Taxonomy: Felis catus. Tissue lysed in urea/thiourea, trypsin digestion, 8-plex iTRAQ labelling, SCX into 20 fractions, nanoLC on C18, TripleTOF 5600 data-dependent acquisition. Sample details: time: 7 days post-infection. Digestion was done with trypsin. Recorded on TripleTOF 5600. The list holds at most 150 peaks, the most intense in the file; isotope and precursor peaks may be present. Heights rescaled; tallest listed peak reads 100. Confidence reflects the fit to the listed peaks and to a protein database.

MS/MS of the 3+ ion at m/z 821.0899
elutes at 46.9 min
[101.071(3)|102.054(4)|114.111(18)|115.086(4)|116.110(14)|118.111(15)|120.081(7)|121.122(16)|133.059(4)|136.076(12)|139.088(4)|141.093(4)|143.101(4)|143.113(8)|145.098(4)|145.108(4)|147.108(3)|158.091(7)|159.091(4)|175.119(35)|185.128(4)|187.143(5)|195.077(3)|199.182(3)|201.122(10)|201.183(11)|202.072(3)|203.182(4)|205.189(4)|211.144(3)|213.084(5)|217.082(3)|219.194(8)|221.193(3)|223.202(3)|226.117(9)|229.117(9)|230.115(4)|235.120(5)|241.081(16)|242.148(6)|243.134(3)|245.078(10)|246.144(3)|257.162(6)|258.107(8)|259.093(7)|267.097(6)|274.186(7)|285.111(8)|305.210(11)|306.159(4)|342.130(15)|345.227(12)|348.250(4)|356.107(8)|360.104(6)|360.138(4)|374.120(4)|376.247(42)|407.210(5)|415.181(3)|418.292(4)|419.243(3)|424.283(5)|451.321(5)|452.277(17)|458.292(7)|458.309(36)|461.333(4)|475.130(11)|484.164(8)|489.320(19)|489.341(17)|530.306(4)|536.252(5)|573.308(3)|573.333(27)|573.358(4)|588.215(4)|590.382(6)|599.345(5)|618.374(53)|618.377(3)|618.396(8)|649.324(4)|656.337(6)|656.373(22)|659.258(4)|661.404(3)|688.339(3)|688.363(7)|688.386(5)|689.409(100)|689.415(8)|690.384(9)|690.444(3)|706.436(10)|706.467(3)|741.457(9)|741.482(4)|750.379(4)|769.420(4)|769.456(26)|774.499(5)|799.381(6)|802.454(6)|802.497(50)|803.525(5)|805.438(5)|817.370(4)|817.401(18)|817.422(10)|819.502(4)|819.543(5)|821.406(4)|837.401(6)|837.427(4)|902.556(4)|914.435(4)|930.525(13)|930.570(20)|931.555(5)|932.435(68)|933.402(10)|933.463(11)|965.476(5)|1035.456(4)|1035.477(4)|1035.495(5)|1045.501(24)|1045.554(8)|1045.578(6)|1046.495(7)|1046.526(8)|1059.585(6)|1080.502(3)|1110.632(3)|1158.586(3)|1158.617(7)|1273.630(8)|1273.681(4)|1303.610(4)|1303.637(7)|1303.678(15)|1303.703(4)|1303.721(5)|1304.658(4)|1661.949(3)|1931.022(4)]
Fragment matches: {"175.119": "y1 +R", "274.186": "y2 +V", "345.227": "y3 +A", "458.309": "y4 +I", "573.333": "y5 +D", "688.363": "y6 +D", "817.401": "y7 +E", "932.435": "y8 +D", "1045.501": "y9 +I", "1158.617": "y10 +L", "1273.630": "y11 +D", "376.247": "b1 +(+304.21)-A", "489.341": "b2 +L", "618.374": "b3 +E", "689.415": "b4 +A", "802.497": "b5 +L", "930.570": "b6 +Q", "1059.585": "b7 +E", "1303.678": "b9 +ED", "158.091": "y1-17", "257.162": "y2-17", "799.381": "y7-18", "914.435": "y8-18", "348.250": "a1", "461.333": "a2", "590.382": "a3", "774.499": "a5", "902.556": "a6", "185.128": "int. AL", "201.122": "int. DL-28", "217.082": "int. ED-28", "229.117": "int. DL", "230.115": "int. QE-28", "241.081": "int. EE-18", "242.148": "int. LQ", "243.134": "int. LE", "245.078": "int. ED", "258.107": "int. QE", "259.093": "int. EE", "356.107": "int. EED-18", "360.104": "int. DED", "374.120": "int. EED", "415.181": "int. DDIA", "475.130": "int. DEDD", "101.071": "immonium Q", "102.054": "immonium E", "305.210": "whole tag", "114.111": "reporter", "116.110": "reporter", "118.111": "reporter", "121.122": "reporter"}
Candidates, best first: {"(+304.21)-ALEALQEEDLIDEDDIAVR": 0.99}
Mods: an iTRAQ 8-plex tag on the N-terminus
Formula: C98[13C]7H173N26[15N]O40
Mass error: -2.4 ppm
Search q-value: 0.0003
Source protein: C4a anaphylatoxin (A0ABI7YU38)
Protein positions: 861-879
Species: Felis catus